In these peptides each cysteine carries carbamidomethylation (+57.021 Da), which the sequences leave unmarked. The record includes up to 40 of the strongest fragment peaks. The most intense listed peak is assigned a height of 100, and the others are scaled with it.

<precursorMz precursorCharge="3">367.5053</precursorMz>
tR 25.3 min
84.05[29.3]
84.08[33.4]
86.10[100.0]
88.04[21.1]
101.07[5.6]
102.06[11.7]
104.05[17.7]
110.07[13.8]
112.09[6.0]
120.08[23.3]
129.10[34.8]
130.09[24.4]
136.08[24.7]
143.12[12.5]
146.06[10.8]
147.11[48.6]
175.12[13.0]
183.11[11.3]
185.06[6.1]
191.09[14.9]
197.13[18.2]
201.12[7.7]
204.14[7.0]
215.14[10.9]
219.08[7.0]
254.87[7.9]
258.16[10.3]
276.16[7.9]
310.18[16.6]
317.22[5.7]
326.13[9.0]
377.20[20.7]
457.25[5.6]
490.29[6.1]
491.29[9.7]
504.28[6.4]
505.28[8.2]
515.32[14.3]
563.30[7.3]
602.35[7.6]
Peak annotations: 147.11 y1 +K | 310.18 y2 +Y | 457.25 y3 +F | 129.10 y1-18 | 130.09 y1-17 | 88.04 a1 | 84.05 Imm-E-18 | 84.08 Imm-K-17 | 101.07 Imm-Q | 102.06 Imm-E | 112.09 Imm-R-17 | 120.08 Imm-F | 136.08 Imm-Y
Rank 1: DDREQFYK - 90%
Chemical formula: C48H69N13O17; Error: +0.6 ppm; Matched intensity: 43%; Bonds covered: 3 of 7; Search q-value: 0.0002; From protein: Ubiquitin-conjugating enzyme E2 G2 (UBE2G2, P60604); Taxon: Homo sapiens; Observed mass: 1099.494 Da

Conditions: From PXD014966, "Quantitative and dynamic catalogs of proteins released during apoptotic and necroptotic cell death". The specimen is from Homo sapiens. Urea denaturation and sonication, DTT reduction, iodoacetamide alkylation, LysC/trypsin overnight digestion, C18 StageTip cleanup; label-free LC-MS/MS on Orbitrap instruments. Sample details: time: 7 h; method: label-free. Proteins were cut into peptides with trypsin. For these spectra the fragmentation method was HCD.